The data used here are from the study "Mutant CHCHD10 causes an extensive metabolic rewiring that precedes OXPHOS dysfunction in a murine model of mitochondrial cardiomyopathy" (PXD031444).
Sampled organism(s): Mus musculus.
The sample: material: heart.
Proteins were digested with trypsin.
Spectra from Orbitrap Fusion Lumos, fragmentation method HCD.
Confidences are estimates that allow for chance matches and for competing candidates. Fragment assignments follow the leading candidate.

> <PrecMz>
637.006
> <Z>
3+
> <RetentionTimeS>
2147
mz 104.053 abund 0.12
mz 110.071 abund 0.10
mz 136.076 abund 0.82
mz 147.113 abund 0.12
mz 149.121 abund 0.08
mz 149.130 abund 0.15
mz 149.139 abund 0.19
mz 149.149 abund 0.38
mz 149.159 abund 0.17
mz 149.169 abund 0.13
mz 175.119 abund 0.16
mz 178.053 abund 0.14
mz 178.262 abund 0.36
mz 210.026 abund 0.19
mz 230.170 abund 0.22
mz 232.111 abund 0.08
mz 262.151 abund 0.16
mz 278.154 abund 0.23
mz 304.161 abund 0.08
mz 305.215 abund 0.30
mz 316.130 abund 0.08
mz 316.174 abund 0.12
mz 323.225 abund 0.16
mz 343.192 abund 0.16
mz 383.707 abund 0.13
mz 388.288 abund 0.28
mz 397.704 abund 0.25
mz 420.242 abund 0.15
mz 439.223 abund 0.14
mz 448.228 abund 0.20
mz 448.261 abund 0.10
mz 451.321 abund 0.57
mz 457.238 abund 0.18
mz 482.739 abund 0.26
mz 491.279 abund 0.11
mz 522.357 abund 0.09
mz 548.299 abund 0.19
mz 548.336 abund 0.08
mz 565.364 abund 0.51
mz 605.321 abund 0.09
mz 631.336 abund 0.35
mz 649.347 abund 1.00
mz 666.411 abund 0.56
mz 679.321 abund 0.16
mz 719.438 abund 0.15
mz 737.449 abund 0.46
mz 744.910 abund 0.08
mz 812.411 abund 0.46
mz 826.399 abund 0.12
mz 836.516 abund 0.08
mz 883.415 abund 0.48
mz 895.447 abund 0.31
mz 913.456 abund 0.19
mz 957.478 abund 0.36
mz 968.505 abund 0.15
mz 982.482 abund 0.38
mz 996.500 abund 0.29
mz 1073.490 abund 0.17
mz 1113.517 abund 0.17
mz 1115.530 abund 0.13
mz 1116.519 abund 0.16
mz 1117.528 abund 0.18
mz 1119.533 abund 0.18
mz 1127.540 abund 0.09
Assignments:
  451.321 y1 +K[TMTpro]
  565.364 y2 +N
  666.411 y3 +T
  737.449 y4 +A
  836.516 y5 +V
  420.242 b1 +[TMTpro]-D
  491.279 b2 +A
  548.299 b3 +G
  649.347 b4 +T
  812.411 b5 +Y
  913.456 b6 +T
  1073.490 b7 +C[Carbamidomethyl]
  548.336 y2-NH3
  719.438 y4-H2O
  895.447 b6-H2O
  136.076 imm Y
  305.215 cleaved tag
Match: [TMTpro]-DAGTYTC[Carbamidomethyl]VATNK[TMTpro]
Est. probability: 0.99
Close rivals: none close
PTMs: a TMTpro tag on the N-terminus, carbamidomethylation on C7 and a TMTpro tag on K12
Elemental formula: C69[13C]14H135N17[15N]4O27S
Calculated mass: 1907.9908 Da
Cleavages seen: 11 of 11
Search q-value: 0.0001
From protein: Myopalladin (Mypn, Q5DTJ9)
Species: Mus musculus
Precursor neutral mass: 1907.996 Da
Residues the ladder does not order: none